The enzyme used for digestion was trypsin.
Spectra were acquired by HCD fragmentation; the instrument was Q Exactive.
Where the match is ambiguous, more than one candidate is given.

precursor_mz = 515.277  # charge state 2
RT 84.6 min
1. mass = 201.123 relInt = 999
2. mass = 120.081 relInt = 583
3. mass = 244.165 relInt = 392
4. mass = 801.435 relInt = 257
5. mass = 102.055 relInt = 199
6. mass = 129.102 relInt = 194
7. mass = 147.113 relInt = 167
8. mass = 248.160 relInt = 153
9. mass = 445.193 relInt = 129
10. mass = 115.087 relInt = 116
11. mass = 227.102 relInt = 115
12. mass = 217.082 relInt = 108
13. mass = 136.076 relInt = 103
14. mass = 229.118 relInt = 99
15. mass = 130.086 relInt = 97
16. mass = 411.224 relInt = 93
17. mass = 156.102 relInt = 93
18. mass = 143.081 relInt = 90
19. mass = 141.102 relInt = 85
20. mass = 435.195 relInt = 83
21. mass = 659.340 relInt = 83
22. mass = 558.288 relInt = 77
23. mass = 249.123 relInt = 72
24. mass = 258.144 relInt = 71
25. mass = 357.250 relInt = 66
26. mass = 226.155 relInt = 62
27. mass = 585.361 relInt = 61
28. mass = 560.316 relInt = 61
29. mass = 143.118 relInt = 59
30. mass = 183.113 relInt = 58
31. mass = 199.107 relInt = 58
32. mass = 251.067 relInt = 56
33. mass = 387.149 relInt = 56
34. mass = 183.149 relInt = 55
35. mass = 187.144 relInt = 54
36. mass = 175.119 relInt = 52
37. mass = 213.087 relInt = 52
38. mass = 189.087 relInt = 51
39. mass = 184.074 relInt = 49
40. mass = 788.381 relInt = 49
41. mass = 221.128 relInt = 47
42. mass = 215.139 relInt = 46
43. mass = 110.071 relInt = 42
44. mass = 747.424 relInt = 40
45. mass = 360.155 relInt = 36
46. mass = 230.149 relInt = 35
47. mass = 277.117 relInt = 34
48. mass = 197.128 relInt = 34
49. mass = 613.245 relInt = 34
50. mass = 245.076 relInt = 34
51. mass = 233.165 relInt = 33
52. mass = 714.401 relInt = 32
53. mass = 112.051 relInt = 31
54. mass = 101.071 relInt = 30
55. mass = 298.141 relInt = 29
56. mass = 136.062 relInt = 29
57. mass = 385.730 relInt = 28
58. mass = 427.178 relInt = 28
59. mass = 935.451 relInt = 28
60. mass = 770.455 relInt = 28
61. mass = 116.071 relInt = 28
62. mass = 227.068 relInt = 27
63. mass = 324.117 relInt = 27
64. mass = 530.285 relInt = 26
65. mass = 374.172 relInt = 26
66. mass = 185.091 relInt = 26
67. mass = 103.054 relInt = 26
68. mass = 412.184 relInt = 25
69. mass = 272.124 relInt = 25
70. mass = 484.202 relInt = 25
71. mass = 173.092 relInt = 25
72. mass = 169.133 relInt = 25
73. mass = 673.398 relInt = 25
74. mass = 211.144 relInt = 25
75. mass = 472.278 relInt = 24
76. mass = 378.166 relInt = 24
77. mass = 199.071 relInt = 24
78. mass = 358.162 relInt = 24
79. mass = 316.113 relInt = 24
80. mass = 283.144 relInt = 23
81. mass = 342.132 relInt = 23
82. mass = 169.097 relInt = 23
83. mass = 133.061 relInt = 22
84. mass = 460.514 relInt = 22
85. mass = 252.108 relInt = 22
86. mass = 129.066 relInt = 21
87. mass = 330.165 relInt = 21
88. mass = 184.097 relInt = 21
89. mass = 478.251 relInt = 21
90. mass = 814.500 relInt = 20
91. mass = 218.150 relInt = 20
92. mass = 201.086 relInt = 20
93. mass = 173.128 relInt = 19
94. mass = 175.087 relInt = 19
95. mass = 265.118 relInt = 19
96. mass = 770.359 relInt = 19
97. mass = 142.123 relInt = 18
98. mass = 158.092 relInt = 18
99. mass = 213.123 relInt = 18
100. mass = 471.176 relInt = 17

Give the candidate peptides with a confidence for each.
* DISELDLPK - high

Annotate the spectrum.
147.113 -> y1+, 244.165 -> y2+, 357.250 -> y3+, 472.278 -> y4+, 585.361 -> y5+, 714.401 -> y6+, 801.435 -> y7+, 229.118 -> b2+, 445.193 -> b4+, 129.102 -> y1-H2O+, 130.086 -> y1-NH3+, 226.155 -> y2-H2O+, 298.141 -> b3-H2O+, 427.178 -> b4-H2O+, 201.123 -> a2+, 330.165 -> int. ISE, 358.162 -> int. ELD, 102.055 -> immonium E